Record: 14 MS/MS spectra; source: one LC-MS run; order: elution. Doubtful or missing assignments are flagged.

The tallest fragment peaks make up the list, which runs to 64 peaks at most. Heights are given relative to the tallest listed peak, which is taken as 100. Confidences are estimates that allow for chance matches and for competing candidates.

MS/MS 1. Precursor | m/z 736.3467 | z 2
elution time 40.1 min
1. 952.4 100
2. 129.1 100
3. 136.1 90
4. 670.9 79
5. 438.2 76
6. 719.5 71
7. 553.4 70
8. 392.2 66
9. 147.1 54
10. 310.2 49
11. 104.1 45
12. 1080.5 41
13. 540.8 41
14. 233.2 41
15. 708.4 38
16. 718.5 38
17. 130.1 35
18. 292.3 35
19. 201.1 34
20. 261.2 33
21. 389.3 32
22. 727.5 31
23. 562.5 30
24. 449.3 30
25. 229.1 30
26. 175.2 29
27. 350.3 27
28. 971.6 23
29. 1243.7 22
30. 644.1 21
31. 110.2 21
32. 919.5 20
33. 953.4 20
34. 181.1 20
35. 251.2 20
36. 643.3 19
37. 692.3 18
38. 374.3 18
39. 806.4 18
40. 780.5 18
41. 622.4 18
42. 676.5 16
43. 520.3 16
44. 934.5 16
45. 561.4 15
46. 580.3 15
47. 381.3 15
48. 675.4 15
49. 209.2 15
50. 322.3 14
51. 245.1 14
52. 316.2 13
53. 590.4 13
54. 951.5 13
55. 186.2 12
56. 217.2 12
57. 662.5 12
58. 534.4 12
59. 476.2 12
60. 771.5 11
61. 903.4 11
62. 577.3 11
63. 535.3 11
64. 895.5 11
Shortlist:
  MPYKGDNIN(deam)GAYK | 0.98
PTMs: deamidation on N9
Calculated mass: 1470.6813 Da
Intensity explained: 58%
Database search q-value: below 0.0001
Measured neutral mass: 1470.679 Da
Explained peaks: 952.4 [y9+] | 129.1 [y1-H2O+] | 136.1 [Imm-Y] | 670.9 [y12++] | 438.2 [y4+] | 553.4 [y5+] | 392.2 [b3+] | 147.1 [y1+] | 310.2 [y2+] | 1080.5 [y10+] | 540.8 [y10++] | 292.3 [y2-H2O+] | 201.1 [a2+] | 727.5 [precursor-H2O++] | 229.1 [b2+] | 1243.7 [y11+] | 919.5 [b8+] | 953.4 [y9+ isotope] | 692.3 [b6+] | 374.3 [b3-H2O+] | 806.4 [b7+] | 780.5 [y7+] | 622.4 [y11++] | 520.3 [b4+] | 934.5 [y9-H2O+] | 381.3 [y3+] | 577.3 [b5+] | 895.5 [y8+]

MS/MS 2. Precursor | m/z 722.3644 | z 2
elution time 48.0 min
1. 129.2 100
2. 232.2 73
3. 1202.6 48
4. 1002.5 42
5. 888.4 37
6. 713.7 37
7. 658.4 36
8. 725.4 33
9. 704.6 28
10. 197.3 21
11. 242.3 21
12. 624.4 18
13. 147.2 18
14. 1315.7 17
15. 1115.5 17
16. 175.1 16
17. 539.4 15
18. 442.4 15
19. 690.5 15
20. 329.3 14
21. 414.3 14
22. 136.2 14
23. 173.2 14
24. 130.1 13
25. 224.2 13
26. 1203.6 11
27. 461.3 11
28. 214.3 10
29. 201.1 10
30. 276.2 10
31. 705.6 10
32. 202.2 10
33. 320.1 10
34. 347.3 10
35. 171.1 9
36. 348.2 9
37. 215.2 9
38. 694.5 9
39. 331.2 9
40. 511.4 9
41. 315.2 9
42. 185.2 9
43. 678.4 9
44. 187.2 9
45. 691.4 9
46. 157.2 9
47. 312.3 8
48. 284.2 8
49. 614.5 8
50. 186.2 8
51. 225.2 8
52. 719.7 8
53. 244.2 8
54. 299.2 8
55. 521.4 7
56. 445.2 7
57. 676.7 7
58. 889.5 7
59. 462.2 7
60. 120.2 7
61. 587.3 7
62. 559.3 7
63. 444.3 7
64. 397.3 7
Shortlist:
  KLSLNYTYNDGR | 0.50
  KLSINYTYNDGR | 0.50
The sequence fits with Ile and with Leu.
Measured neutral mass: 1442.714 Da
Explained peaks (top candidate): 232.2 [y2+] | 1202.6 [y10+] | 1002.5 [y8+] | 888.4 [y7+] | 713.7 [precursor-H2O++] | 658.4 [y11++] | 725.4 [y6+] | 242.3 [b2+] | 624.4 [y5+] | 1315.7 [y11+] | 1115.5 [y9+] | 175.1 [y1+] | 539.4 [b5-NH3+] | 442.4 [b4+] | 329.3 [b3+] | 414.3 [a4+] | 136.2 [Imm-Y] | 224.2 [b2-H2O+] | 1203.6 [y10+ isotope] | 461.3 [y4+] | 214.3 [a2+] | 347.3 [y3+] | 157.2 [y1-H2O+] | 312.3 [b3-NH3+] | 719.7 [b6+] | 889.5 [y7+ isotope] | 444.3 [y4-NH3+]

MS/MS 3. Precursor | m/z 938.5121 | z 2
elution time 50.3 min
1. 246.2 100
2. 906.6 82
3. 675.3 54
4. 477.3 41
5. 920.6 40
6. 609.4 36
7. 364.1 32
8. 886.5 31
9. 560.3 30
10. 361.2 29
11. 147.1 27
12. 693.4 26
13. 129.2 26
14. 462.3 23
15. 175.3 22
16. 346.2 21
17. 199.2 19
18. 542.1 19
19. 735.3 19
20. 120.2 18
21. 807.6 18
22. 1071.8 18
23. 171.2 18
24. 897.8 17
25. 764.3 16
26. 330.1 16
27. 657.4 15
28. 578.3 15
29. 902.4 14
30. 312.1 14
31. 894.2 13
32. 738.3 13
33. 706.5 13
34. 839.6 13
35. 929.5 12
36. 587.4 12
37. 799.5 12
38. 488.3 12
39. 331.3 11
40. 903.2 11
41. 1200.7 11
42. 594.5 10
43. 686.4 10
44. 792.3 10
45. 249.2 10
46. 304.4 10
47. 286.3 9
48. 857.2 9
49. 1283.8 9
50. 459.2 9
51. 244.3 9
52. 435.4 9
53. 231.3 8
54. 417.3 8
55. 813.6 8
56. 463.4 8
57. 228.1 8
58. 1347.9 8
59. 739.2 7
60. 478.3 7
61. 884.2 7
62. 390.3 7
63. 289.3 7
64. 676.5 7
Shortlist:
  VVSDKM(ox)EK(cam)SIVVAIER | 0.90
PTMs: oxidation on M6 and carbamidomethylation on K8
Calculated mass: 1875.0135 Da
Intensity explained: 19%
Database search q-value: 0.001
Measured neutral mass: 1875.010 Da
Explained peaks: 886.5 [y8+] | 175.3 [y1+] | 199.2 [b2+] | 1071.8 [y9+] | 171.2 [a2+] | 839.6 [y14++] | 929.5 [precursor-H2O++] | 587.4 [y5+] | 799.5 [y7+] | 488.3 [y4+] | 1200.7 [y10+] | 686.4 [y6+] | 304.4 [y2+] | 286.3 [b3+] | 417.3 [y3+] | 1347.9 [y11+]

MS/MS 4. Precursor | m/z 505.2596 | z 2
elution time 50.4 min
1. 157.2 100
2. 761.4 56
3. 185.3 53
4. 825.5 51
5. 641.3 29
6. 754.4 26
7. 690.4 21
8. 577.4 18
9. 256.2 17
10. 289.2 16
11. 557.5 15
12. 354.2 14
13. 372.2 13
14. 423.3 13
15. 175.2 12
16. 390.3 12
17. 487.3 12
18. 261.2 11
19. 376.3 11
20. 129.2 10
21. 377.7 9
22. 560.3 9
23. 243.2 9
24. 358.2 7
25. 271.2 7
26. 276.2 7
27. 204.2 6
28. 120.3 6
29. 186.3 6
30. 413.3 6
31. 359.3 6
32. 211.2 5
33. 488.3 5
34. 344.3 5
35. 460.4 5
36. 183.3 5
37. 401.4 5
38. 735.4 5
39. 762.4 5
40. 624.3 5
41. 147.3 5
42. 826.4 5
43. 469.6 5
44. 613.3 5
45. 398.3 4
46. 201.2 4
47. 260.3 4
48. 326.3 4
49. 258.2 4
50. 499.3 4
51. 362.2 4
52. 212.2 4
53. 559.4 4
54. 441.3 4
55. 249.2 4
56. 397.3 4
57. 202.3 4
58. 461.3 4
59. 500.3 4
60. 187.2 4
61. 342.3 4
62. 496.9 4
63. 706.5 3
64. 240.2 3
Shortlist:
  ALALW(diox)M(ox)TR | 0.90
PTMs: dioxidation on W5 and oxidation on M6
Calculated mass: 1008.5063 Da
Intensity explained: 46%
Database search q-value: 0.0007
Measured neutral mass: 1008.505 Da
Explained peaks: 157.2 [a2+] | 185.3 [b2+] | 825.5 [y6+] | 641.3 [y4+] | 754.4 [y5+] | 256.2 [b3+] | 423.3 [y3+] | 175.2 [y1+] | 377.7 [y5++] | 276.2 [y2+] | 413.3 [y6++] | 624.3 [y4-NH3+] | 826.4 [y6+ isotope] | 258.2 [y2-H2O+] | 559.4 [a5+]

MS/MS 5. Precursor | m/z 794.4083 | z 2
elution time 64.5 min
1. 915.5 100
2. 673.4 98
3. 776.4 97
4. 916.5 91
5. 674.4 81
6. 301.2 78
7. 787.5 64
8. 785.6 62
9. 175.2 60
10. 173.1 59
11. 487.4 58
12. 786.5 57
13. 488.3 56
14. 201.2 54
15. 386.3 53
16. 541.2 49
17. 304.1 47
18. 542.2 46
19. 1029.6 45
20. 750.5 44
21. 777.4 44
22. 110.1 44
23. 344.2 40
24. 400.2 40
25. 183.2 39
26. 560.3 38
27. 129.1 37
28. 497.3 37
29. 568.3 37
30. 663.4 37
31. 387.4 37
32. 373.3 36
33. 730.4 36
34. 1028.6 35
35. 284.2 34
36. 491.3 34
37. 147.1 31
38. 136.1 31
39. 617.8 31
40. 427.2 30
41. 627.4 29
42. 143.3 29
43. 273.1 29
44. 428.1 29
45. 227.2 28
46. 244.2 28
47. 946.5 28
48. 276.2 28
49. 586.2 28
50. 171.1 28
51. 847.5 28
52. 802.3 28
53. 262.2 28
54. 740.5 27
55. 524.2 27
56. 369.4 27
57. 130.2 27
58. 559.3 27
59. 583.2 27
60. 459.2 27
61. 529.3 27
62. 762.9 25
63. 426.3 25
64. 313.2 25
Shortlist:
  YHVELVAIGN(deam)GTASR | 0.95
PTMs: deamidation on N10
Calculated mass: 1586.8053 Da
Intensity explained: 25%
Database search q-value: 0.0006
Measured neutral mass: 1586.802 Da
Explained peaks: 776.4 [y8+] | 301.2 [b2+] | 785.6 [precursor-H2O++] | 175.2 [y1+] | 777.4 [y8+ isotope] | 110.1 [Imm-H] | 400.2 [b3+] | 663.4 [y7+] | 491.3 [y5+] | 273.1 [a2+] | 244.2 [y2-H2O+] | 946.5 [y10+] | 847.5 [y9+] | 262.2 [y2+] | 529.3 [b4+]

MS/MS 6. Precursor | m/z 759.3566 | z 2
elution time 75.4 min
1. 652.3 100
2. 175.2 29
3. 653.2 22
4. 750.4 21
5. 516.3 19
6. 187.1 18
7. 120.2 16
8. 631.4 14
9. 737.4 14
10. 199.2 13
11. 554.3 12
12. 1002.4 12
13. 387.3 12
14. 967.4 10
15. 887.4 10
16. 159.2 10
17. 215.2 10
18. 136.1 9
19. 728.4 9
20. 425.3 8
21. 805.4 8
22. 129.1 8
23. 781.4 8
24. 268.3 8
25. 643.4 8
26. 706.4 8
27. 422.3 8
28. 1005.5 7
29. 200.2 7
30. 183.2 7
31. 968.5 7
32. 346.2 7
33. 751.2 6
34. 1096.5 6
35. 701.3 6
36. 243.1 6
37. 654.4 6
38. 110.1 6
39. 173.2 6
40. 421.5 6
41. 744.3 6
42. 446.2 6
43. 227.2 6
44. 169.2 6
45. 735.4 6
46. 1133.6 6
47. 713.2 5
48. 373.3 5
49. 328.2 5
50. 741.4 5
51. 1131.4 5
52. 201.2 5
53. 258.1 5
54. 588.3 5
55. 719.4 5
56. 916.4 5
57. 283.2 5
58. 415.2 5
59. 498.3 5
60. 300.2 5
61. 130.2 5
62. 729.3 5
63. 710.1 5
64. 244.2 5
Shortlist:
  VDLSTFSDDEVLR with a sodium ion in place of a proton (+21.982 Da); the site is not settled | 0.90
Measured neutral mass: 1516.699 Da
Explained peaks: 652.3 [y11++] | 175.2 [y1+] | 516.3 [b5+ or y4+] | 187.1 [a2+] | 120.2 [Imm-F] | 631.4 [y5+] | 1002.4 [b9+ or y8+] | 387.3 [y3+] | 887.4 [b8+] | 215.2 [b2+] | 328.2 [b3+] | 1131.4 [b10+] | 415.2 [b4+] | 300.2 [a3+]

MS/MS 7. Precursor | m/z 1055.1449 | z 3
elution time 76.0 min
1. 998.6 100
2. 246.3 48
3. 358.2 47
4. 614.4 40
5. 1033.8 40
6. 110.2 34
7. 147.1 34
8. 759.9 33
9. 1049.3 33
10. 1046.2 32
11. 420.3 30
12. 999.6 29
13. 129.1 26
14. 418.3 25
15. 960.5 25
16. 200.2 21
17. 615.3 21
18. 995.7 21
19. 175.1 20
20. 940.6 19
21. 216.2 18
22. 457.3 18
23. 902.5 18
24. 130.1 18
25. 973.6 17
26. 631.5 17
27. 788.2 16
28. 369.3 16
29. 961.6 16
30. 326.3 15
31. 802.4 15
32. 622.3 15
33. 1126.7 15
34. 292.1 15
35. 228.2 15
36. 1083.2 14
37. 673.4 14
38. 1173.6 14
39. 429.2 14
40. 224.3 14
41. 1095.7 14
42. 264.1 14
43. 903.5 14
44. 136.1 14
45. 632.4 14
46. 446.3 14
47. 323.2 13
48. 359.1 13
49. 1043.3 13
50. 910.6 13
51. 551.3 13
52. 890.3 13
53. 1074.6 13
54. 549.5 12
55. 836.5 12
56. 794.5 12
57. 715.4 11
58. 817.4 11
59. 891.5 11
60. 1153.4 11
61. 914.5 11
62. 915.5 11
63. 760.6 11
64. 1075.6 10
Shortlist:
  C(cam)MQMAMHGVNTPIDYLN(deam)SHGTSTPVGDVK with an M+2 precursor | 0.45
  C(cam)MQMAMHGVN(deam)TPIDYLNSHGTSTPVGDVK with an M+2 precursor | 0.40
Measured neutral mass: 3162.413 Da (M+2 peak)
Explained peaks (top candidate): 246.3 [y2+] | 358.2 [y7++] | 614.4 [y6+] | 110.2 [Imm-H] | 147.1 [y1+] | 420.3 [b3+] | 129.1 [y1-H2O+] | 418.3 [y4+] | 960.5 [y10+] | 615.3 [y6+ isotope] | 902.5 [y17++] | 631.5 [b11++] | 961.6 [y10+ isotope] | 802.4 [y8+] | 622.3 [b5+] | 292.1 [b2+] | 228.2 [y2-H2O+] | 264.1 [a2+] | 903.5 [y9+] | 136.1 [Imm-Y] | 551.3 [b4+] | 890.3 [b7+] | 549.5 [y11++] | 715.4 [y7+]

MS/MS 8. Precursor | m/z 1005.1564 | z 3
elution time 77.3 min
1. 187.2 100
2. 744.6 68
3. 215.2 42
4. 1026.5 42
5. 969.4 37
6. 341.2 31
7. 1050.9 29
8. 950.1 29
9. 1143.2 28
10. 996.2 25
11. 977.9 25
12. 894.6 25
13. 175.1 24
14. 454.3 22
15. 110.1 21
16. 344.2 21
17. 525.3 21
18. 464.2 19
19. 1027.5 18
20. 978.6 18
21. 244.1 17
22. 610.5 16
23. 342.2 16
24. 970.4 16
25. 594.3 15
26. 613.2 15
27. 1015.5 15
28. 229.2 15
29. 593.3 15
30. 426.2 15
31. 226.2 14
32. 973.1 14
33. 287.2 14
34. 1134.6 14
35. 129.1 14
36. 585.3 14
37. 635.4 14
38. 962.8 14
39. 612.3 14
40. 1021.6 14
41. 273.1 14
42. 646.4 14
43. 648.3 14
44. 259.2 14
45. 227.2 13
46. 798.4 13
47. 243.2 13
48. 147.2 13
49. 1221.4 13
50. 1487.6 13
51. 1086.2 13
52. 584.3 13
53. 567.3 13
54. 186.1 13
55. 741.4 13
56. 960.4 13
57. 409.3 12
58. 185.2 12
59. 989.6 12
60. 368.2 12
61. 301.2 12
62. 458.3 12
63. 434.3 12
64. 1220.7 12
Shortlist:
  TLENNGVNAALQHYPGLGHGPMFNASFR with an M+1 precursor | 0.95
PTMs: none
Calculated mass: 3011.4461 Da
Intensity explained: 48%
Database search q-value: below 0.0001
Measured neutral mass: 3012.447 Da (M+1 peak)
Explained peaks: 187.2 [a2+] | 744.6 [y14++] | 215.2 [b2+] | 1026.5 [y9+] | 969.4 [y8+] | 1050.9 [y19++] | 1143.2 [y21++] | 894.6 [y16++] | 175.1 [y1+] | 110.1 [Imm-H] | 344.2 [b3+] | 1027.5 [y9+ isotope] | 970.4 [y8+ isotope] | 594.3 [y5+] | 1015.5 [y18++] | 612.3 [b6-NH3+] | 1221.4 [y23++] | 1487.6 [y14+] | 1086.2 [y20++] | 741.4 [y6+] | 409.3 [y3+] | 458.3 [b4+] | 1220.7 [y11+]

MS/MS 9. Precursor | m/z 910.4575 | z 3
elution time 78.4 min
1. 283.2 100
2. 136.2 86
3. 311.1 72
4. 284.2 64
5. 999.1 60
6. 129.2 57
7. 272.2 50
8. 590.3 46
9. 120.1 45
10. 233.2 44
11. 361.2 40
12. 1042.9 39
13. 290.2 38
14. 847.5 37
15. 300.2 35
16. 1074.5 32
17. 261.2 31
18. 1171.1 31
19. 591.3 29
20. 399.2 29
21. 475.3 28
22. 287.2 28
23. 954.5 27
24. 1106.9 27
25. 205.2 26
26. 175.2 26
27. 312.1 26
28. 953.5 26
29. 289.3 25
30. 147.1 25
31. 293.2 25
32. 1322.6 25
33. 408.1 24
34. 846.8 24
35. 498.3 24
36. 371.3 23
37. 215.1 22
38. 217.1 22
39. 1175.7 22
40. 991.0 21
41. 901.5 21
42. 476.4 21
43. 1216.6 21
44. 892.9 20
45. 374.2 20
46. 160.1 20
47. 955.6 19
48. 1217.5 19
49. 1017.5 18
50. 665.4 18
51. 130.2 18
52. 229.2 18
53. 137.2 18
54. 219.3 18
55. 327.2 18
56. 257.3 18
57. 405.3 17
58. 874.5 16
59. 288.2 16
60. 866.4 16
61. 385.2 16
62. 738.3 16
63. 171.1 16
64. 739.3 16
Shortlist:
  MTGVGAGASPNDLLDQRDQLVSELNK with an M+1 precursor | 0.90
PTMs: none
Calculated mass: 2727.3498 Da
Intensity explained: 29%
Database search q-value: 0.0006
Measured neutral mass: 2728.351 Da (M+1 peak)
Explained peaks: 999.1 [y17++] | 129.2 [y1-H2O+] | 272.2 [b3-H2O+] | 590.3 [y5+] | 233.2 [b2+] | 1042.9 [y18++] | 290.2 [b3+] | 261.2 [y2+] | 1106.9 [y20++] | 205.2 [a2+] | 147.1 [y1+] | 371.3 [b4-H2O+] | 215.1 [b2-H2O+] | 374.2 [y3+] | 665.4 [y11++] | 738.3 [y20+++]

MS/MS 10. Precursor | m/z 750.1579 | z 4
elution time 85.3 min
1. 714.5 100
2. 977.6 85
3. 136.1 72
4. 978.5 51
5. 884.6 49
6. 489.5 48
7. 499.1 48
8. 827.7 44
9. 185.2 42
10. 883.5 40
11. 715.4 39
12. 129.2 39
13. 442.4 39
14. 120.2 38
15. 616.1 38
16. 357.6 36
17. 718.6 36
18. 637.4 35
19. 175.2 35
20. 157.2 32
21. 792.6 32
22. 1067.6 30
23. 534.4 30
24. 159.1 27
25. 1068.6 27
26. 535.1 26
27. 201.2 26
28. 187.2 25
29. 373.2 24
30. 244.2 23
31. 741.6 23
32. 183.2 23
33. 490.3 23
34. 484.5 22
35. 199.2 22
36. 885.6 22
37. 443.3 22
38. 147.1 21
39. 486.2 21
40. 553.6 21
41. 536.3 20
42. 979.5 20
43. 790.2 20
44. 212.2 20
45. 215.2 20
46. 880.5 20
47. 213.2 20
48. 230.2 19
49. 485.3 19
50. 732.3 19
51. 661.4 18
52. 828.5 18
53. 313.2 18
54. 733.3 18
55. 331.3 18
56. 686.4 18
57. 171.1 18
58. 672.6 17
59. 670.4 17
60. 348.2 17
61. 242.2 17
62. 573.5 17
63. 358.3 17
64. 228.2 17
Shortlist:
  LTLRPGMNIAYLAFNTDKPPLNNPAVR with an M+1 precursor | 0.80
  LTLRPGMNIAYLAFN(deam)TDKPPLNNPAVR | 0.20
Deamidation and a 13C precursor both add about 1 Da.
Measured neutral mass: 2996.602 Da (M+1 peak)
Explained peaks (top candidate): 977.6 [y9+] | 136.1 [Imm-Y] | 978.5 [y9+ isotope] | 489.5 [y9++] | 499.1 [b9++] | 827.7 [y15++] | 883.5 [b8+] | 442.4 [y4+] | 120.2 [Imm-F] | 616.1 [b11++] | 718.6 [y13++] | 175.2 [y1+] | 157.2 [y1-H2O+] | 1067.6 [b10+] | 534.4 [b10++] | 187.2 [a2+] | 553.6 [y10++] | 215.2 [b2+] | 880.5 [y8+] | 661.4 [y12++] | 672.6 [b12++] | 670.4 [y6+]

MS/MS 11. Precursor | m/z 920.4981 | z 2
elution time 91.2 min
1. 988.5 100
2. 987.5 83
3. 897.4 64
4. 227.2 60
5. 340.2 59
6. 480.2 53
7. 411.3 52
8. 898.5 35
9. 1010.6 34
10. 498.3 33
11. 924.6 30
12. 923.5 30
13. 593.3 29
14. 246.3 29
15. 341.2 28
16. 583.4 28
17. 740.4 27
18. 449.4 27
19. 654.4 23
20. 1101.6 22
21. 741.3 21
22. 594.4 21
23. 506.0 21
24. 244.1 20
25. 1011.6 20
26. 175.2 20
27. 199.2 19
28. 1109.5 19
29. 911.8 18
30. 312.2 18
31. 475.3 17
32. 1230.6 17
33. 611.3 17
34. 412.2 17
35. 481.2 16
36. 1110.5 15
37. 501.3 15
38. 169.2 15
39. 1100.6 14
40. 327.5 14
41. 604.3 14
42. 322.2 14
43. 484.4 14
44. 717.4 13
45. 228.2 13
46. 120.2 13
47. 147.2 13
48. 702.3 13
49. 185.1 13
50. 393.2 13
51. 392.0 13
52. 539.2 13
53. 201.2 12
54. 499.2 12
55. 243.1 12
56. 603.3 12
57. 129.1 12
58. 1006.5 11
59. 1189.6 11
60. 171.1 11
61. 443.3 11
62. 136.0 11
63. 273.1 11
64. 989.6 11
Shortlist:
  (+26)-EALASLELPEGM(ox)GLIVR | 0.90
PTMs: an acetaldehyde adduct on the N-terminus and oxidation on M12
Calculated mass: 1838.9812 Da
Intensity explained: 40%
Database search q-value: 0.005
Measured neutral mass: 1838.982 Da
Explained peaks: 987.5 [y9+] | 227.2 [b2+] | 340.2 [b3+] | 480.2 [b5-H2O+] | 411.3 [b4+] | 498.3 [b5+] | 593.3 [b6-H2O+] | 583.4 [a6+] | 740.4 [b7+] | 175.2 [y1+] | 199.2 [a2+] | 911.8 [precursor-H2O++] | 312.2 [a3+] | 611.3 [b6+] | 412.2 [b4+ isotope] | 481.2 [b5-H2O+ isotope] | 1100.6 [y10+] | 322.2 [b3-H2O+] | 393.2 [b4-H2O+] | 499.2 [b5+ isotope]

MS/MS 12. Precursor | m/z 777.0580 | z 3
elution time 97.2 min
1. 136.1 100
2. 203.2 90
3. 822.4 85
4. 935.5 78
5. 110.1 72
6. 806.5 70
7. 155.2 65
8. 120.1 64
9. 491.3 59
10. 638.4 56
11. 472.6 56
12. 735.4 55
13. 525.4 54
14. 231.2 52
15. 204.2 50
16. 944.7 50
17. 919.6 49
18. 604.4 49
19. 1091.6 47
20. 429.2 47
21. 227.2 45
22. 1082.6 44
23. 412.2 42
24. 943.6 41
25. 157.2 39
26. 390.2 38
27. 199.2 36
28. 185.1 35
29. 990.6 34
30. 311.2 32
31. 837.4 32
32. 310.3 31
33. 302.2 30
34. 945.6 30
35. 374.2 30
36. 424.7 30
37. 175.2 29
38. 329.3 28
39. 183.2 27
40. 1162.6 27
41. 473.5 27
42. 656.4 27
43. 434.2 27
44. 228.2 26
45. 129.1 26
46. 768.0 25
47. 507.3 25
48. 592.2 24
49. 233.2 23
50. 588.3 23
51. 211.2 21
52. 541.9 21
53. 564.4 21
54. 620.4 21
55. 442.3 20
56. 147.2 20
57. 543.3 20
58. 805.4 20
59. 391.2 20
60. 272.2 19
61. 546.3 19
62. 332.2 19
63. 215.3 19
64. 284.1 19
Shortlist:
  LSQLTIPESDYFIW(diox)ITGEGK | 0.90
PTMs: dioxidation on W14
Calculated mass: 2328.1525 Da
Intensity explained: 43%
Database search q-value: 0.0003
Measured neutral mass: 2328.152 Da
Explained peaks: 136.1 [Imm-Y] | 822.4 [y7+] | 935.5 [y8+] | 120.1 [Imm-F] | 491.3 [y5+] | 638.4 [b6-H2O+] | 735.4 [b7-H2O+] | 525.4 [b5-H2O+] | 204.2 [y2+] | 944.7 [y16++] | 604.4 [y6+] | 1082.6 [y9+] | 390.2 [y4+] | 311.2 [b3-H2O+] | 837.4 [y14++] | 329.3 [b3+] | 656.4 [b6+] | 129.1 [y1-H2O+] | 541.9 [y9++] | 442.3 [b4+] | 147.2 [y1+] | 543.3 [b5+ or b10++] | 805.4 [y7-NH3+] | 272.2 [b5++]

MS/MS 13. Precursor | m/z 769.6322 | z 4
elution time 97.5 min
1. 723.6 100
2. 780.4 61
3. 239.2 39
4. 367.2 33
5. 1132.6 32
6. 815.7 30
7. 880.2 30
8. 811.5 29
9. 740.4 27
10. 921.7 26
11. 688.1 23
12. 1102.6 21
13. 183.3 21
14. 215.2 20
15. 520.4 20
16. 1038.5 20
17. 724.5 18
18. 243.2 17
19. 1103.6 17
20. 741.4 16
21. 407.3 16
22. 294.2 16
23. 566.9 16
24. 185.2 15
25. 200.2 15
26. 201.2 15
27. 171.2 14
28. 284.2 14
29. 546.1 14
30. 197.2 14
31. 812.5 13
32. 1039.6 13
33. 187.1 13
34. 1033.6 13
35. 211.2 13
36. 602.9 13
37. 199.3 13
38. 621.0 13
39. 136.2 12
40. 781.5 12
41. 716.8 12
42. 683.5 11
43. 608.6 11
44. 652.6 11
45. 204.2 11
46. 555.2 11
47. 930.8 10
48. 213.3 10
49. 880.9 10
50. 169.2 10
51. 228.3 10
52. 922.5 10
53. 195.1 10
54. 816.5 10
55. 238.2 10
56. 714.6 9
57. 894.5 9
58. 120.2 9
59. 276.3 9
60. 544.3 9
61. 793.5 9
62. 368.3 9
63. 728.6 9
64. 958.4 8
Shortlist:
  THQPFGLLHGGASAALAETLGSM(ox)AGYLMTR with an M+1 precursor | 0.95
PTMs: oxidation on M23
Calculated mass: 3073.5114 Da
Intensity explained: 55%
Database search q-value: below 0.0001
Measured neutral mass: 3074.500 Da (M+1 peak)
Explained peaks: 723.6 [b15++] | 780.4 [b16++] | 239.2 [b2+] | 367.2 [b3+] | 1132.6 [b23++] | 815.7 [y15++ or b17++] | 880.2 [b18++] | 811.5 [y7+] | 740.4 [y6+] | 688.1 [b14++] | 1102.6 [y10+] | 520.4 [y4+] | 1103.6 [y10+ isotope] | 741.4 [y6+ isotope] | 407.3 [y3+] | 812.5 [y7+ isotope] | 211.2 [a2+] | 136.2 [Imm-Y] | 683.5 [y5+] | 204.2 [y3++] | 930.8 [b19++] | 894.5 [b8+] | 276.3 [y2+] | 793.5 [y7-H2O+] | 368.3 [b3+ isotope] | 958.4 [y8+]

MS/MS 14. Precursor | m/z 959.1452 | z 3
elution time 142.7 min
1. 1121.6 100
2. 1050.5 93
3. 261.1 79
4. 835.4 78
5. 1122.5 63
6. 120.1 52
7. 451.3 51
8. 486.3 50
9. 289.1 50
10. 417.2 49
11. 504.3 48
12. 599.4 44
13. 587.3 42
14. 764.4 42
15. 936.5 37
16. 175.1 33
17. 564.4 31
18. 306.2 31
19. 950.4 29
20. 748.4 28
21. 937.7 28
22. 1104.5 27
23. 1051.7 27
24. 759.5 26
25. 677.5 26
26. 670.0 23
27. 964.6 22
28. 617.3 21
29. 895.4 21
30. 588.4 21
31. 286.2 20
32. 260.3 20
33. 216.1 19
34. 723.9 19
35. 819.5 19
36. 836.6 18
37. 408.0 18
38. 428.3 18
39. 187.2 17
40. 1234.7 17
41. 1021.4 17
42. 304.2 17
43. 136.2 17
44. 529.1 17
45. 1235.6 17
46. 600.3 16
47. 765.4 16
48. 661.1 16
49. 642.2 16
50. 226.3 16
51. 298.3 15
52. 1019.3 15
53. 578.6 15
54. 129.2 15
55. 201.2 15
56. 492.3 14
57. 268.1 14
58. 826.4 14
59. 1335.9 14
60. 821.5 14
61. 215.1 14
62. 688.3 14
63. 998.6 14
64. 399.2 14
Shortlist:
  (+26)-DFQSLM(ox)AGETSFLATLANTSALLFER | 0.90
PTMs: an acetaldehyde adduct on the N-terminus and oxidation on M6
Calculated mass: 2874.4110 Da
Intensity explained: 62%
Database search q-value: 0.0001
Measured neutral mass: 2874.414 Da
Explained peaks: 1121.6 [y10+] | 1050.5 [y9+] | 261.1 [a2+] | 835.4 [y7+ or b7+] | 120.1 [Imm-F] | 451.3 [y3+] | 486.3 [b4-H2O+] | 289.1 [b2+] | 417.2 [b3+] | 504.3 [b4+] | 599.4 [b5-H2O+] | 764.4 [b6+] | 936.5 [y8+] | 175.1 [y1+] | 564.4 [y4+] | 748.4 [y6+] | 937.7 [y8+ isotope] | 1104.5 [b10-H2O+] | 677.5 [y5+] | 617.3 [b5+] | 286.2 [y2-H2O+] | 1234.7 [y11+] | 1021.4 [b9+] | 304.2 [y2+] | 1235.6 [y11+ isotope] | 765.4 [b6+ isotope] | 226.3 [y3++] | 1335.9 [y12+] | 821.5 [b15++] | 399.2 [b3-H2O+]

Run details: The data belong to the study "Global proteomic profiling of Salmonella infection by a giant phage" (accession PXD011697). Experimental condition: organism: Salmonella enterica serovar Typhimurium; material: cells; medium: M9CA medium with glucose. Proteins were cut into peptides with trypsin. Spectra from Orbitrap Fusion Lumos. Fragment m/z values are accurate only to about 0.5.